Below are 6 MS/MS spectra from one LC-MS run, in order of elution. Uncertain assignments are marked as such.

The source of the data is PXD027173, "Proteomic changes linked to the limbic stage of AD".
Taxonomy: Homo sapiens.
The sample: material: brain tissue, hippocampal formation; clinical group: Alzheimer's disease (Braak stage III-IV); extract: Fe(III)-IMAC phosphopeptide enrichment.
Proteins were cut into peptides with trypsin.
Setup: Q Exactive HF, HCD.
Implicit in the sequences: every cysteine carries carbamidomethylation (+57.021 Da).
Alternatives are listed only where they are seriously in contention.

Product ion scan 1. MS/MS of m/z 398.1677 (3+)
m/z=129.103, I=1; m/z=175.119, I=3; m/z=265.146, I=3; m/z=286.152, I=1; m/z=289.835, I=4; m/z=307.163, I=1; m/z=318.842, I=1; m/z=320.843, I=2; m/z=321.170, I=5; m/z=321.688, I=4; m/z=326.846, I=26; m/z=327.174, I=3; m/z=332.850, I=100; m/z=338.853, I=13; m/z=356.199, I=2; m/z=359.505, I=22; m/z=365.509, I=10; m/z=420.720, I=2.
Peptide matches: {"ERS(ph)LS(ph)RER": "90%"}
PTMs: phosphorylation on S3 and phosphorylation on S5
Protein: Serine/arginine-rich splicing factor 3 (SRSF3, P84103)
Location: 136-143
Organism: Homo sapiens
Assigned peaks: 365.509 -> precursor-98^3, 321.688 -> y(5)-98^2, 265.146 -> y(4)-98^2, 175.119 -> y(1), 286.152 -> b(2)

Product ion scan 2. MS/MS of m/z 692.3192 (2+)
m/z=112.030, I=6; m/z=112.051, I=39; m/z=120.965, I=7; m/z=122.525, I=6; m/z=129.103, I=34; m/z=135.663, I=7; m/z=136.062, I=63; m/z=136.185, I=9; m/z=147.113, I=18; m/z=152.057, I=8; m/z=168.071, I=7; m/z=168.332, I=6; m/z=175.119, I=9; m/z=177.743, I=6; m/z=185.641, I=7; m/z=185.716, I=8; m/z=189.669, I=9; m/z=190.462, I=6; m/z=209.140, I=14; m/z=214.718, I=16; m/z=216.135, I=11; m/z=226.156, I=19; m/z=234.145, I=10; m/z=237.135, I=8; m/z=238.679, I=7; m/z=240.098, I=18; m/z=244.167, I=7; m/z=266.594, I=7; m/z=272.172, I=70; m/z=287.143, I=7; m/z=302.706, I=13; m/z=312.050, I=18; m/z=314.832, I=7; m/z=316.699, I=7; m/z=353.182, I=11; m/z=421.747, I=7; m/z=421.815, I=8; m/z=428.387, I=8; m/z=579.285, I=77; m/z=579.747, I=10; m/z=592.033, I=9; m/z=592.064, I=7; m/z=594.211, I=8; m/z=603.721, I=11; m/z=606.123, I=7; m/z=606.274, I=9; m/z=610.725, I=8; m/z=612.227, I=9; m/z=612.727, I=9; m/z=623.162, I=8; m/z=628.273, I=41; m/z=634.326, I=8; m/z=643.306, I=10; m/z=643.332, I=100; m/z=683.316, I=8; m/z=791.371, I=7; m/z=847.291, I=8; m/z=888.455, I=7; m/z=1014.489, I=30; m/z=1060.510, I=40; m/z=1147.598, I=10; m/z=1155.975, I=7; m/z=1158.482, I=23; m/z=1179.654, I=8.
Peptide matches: {"KPPATTYEGS(ph)PR": "95%"}
PTMs: phosphorylation on S10
Protein: Brain-enriched guanylate kinase-associated protein (BEGAIN, Q9BUH8)
Location: 337-348
Organism: Homo sapiens
Assigned peaks: 643.332 -> precursor-98^2, 579.285 -> y(11)-98^2, 272.172 -> y(2), 628.273 -> y(11)^2, 1060.510 -> y(10)-98, 1014.489 -> b(10)-98, 1158.482 -> y(10), 226.156 -> b(2), 579.747 -> y(10)^2, 175.119 -> y(1), 683.316 -> precursor-18^2, 888.455 -> b(8), 791.371 -> y(7)-98

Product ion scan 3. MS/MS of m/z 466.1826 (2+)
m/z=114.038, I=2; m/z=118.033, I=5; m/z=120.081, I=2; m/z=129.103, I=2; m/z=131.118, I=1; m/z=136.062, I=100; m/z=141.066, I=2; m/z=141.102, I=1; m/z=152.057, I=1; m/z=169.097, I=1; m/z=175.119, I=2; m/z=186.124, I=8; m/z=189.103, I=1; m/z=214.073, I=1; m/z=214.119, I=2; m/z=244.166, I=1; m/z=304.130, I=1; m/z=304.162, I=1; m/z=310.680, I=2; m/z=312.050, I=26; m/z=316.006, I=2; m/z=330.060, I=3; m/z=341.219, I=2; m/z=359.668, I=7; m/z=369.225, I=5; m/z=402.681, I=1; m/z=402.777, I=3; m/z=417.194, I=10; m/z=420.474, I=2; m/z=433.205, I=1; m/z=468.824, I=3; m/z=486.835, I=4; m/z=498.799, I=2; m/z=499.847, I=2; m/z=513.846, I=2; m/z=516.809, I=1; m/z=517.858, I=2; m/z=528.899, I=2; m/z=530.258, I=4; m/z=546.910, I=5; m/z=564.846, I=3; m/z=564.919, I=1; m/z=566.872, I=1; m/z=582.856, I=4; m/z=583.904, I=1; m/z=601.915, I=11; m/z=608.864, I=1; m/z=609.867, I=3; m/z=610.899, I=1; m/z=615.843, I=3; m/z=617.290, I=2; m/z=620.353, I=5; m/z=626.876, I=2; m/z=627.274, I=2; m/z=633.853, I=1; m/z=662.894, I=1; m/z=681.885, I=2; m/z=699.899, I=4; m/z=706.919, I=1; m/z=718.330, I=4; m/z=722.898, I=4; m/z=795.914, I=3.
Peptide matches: {"S(ph)FSPEER": "85%", "SFS(ph)PEER": "5%"}
PTMs: phosphorylation on S1
Protein: Tight junction protein 2 (TJP2, Q9UDY2)
Location: 413-419
Organism: Homo sapiens
Assigned peaks, assuming the first: 417.194 -> precursor-98^2, 530.258 -> y(4), 120.081 -> immonium F, 617.290 -> y(5), 175.119 -> y(1), 304.162 -> y(2), 304.130 -> b(3)-98, 433.205 -> y(3)

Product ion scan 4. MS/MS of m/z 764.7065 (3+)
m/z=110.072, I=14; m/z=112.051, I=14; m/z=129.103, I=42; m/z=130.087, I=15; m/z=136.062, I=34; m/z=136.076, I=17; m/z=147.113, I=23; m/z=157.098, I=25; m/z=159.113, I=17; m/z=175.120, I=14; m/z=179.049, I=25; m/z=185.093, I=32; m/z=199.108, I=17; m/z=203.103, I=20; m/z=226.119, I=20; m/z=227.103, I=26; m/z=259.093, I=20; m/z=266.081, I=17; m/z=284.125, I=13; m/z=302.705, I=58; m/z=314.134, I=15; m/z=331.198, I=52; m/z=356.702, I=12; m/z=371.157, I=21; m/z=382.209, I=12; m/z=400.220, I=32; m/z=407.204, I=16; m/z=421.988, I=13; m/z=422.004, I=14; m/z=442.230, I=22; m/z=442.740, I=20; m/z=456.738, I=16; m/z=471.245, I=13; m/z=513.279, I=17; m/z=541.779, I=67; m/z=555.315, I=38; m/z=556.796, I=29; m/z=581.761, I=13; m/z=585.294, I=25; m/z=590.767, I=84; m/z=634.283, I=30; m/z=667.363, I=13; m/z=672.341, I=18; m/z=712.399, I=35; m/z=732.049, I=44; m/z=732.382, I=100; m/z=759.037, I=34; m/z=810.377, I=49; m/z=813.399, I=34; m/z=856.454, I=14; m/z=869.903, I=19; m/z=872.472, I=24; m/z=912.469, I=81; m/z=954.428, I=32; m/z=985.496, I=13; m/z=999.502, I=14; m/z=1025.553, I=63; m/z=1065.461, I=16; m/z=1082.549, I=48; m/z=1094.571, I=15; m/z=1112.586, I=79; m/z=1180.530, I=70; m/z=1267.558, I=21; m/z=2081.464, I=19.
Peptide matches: {"SPEKIEEVLSPEGSPSKS(ph)PSK": "98%"}
PTMs: phosphorylation on S18
Protein: Gamma-adducin (ADD3, Q9UEY8)
Location: 664-684
Organism: Homo sapiens
Assigned peaks: 732.382 -> precursor-98^3 iso1, 590.767 -> y(11)^2, 912.469 -> b(8), 1112.586 -> b(10), 1180.530 -> y(11), 541.779 -> y(11)-98^2, 1025.553 -> b(9), 331.198 -> y(3), 810.377 -> y(7), 1082.549 -> y(11)-98, 732.049 -> precursor-98^3, 129.103 -> y(1)-18, 555.315 -> b(5), 712.399 -> y(7)-98, 813.399 -> b(7), 759.037 -> precursor-17^3, 400.220 -> y(4)-98, 954.428 -> y(9), 185.093 -> b(2), 634.283 -> y(12)^2, 556.796 -> b(10)^2, 227.103 -> internal-PE, 157.098 -> a(2), 585.294 -> y(12)-98^2, 147.113 -> y(1), 442.230 -> b(4), 1267.558 -> y(12), 371.157 -> internal-SPEG, 259.093 -> internal-EE, 513.279 -> b(9)^2, 199.108 -> internal-PE-28, 456.738 -> b(8)^2, 1065.461 -> y(10)-18, 407.204 -> b(7)^2, 130.087 -> y(1)-17, 314.134 -> b(3), 1094.571 -> b(10)-18, 856.454 -> y(9)-98, 471.245 -> internal-IEEV, 581.761 -> y(11)-18^2, 985.496 -> y(10)-98, 284.125 -> internal-PEG, 356.702 -> y(7)-98^2

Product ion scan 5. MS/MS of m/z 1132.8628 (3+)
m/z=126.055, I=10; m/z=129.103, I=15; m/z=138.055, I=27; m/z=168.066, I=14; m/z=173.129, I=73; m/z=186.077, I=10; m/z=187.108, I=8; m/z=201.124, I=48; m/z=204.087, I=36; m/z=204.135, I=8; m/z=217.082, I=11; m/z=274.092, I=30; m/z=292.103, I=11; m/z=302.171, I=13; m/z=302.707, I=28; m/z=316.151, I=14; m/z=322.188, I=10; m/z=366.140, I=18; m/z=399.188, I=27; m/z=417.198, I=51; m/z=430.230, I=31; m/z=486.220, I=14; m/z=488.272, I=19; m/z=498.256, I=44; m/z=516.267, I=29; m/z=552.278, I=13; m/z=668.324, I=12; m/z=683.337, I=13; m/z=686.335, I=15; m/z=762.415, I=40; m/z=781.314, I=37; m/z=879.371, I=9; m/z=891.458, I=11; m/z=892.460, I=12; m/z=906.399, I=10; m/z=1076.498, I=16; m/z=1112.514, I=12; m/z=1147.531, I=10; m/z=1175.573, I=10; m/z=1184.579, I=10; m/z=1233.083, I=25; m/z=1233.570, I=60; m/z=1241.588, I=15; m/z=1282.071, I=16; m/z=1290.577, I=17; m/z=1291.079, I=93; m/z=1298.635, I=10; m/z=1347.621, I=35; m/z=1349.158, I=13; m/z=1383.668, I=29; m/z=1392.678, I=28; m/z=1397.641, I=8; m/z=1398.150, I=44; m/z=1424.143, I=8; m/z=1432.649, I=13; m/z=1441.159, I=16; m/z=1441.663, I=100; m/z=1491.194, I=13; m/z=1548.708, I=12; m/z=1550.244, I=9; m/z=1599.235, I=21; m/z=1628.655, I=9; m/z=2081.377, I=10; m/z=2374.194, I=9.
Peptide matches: {"TVTDVSTIDGNAAELVSGRPVSDTTEPSS(ph)PEGK": "75%", "TVTDVSTIDGNAAELVSGRPVSDTTEPS(ph)SPEGK": "15%"}
Assigned peaks, assuming the first: 173.129 -> a(2), 417.198 -> b(4), 201.124 -> b(2), 498.256 -> b(5)-18, 781.314 -> y(7), 430.230 -> y(4), 516.267 -> b(5), 399.188 -> b(4)-18, 488.272 -> a(5), 1290.577 -> y(25)^2, 1076.498 -> y(20)^2, 1441.159 -> y(28)^2, 1282.071 -> y(25)-17^2, 686.335 -> b(7)-18, 1241.588 -> y(25)-98^2, 129.103 -> y(1)-18, 316.151 -> y(3)-17, 302.171 -> b(3), 683.337 -> y(7)-98, 1432.649 -> y(28)-17^2, 1147.531 -> y(22)^2, 1184.579 -> b(24)-18^2, 187.108 -> y(2)-17, 204.135 -> y(2), 1397.641 -> y(27)^2

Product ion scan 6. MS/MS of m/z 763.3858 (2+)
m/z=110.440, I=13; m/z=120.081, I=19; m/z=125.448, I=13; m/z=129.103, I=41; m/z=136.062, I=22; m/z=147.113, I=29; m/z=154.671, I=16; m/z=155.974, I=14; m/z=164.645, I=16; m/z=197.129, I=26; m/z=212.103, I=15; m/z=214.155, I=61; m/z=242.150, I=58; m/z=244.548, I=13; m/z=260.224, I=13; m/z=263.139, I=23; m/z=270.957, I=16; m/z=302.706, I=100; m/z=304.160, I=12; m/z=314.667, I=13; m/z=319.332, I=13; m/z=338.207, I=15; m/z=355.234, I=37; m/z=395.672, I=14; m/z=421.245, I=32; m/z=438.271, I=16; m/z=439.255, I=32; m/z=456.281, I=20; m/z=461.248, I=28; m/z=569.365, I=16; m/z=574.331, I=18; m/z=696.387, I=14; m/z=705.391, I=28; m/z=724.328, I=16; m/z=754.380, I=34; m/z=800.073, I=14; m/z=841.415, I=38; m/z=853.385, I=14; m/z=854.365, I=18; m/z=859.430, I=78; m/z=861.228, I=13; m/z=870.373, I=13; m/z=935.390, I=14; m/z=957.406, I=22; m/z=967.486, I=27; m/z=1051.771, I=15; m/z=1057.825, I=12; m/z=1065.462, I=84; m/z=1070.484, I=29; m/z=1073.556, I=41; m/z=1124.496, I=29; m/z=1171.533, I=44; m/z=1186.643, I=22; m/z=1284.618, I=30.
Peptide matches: {"QLLTLSS(ph)ELSQAR": "95%"}
PTMs: phosphorylation on S7
Protein: Ezrin (EZR, P15311)
Location: 530-542
Organism: Homo sapiens
Assigned peaks: 859.430 -> y(8)-98, 214.155 -> a(2), 242.150 -> b(2), 1171.533 -> y(10), 1073.556 -> y(10)-98, 355.234 -> b(3), 754.380 -> precursor-18^2, 439.255 -> b(4)-17, 1284.618 -> y(11), 1070.484 -> y(9), 461.248 -> y(4), 957.406 -> y(8), 1186.643 -> y(11)-98, 456.281 -> b(4), 574.331 -> y(5), 569.365 -> b(5), 438.271 -> b(4)-18, 338.207 -> b(3)-17, 870.373 -> y(7)